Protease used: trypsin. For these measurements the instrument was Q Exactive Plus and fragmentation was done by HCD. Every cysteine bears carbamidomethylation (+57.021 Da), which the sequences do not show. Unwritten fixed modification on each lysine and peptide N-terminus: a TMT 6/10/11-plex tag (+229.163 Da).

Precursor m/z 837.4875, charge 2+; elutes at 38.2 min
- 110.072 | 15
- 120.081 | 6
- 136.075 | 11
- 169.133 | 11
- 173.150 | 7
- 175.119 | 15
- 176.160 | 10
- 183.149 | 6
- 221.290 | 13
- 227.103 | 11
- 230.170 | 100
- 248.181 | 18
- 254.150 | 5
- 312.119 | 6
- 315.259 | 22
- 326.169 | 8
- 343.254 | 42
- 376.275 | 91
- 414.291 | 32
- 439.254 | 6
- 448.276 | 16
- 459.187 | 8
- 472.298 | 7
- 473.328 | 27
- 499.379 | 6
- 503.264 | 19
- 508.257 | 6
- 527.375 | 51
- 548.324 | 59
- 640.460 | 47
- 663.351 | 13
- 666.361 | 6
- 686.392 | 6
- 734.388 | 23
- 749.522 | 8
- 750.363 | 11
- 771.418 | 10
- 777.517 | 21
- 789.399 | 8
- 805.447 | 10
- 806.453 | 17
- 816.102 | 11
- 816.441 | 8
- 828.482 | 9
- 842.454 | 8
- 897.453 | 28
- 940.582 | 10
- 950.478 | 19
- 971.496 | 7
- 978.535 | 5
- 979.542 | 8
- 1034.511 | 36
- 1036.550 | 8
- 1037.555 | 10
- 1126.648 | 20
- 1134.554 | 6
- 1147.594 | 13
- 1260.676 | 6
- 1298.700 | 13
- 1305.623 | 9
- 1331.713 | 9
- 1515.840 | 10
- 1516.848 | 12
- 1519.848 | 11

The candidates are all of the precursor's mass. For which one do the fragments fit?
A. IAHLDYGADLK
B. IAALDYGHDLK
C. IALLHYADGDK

C, namely IALLHYADGDK. Number of matched b and y ions: 7 for A, 7 for B and 18 for C.

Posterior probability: 99%
Peak identities:
ion	m/z
y1	376.275
y3	548.324
y4	663.351
y5	734.388
y6	897.453
y7	1034.511
y8	1147.594
y9	1260.676
y10	1331.713
y10(2+)	666.361
b1	343.254
b2	414.291
b3	527.375
b4	640.460
b5	777.517
b6	940.582
b8	1126.648
b10	1298.700
a1	315.259
a3	499.379
a5	749.522
prec-H2O(2+)	828.482
immonium H	110.072
immonium Y	136.075
intact tag	230.170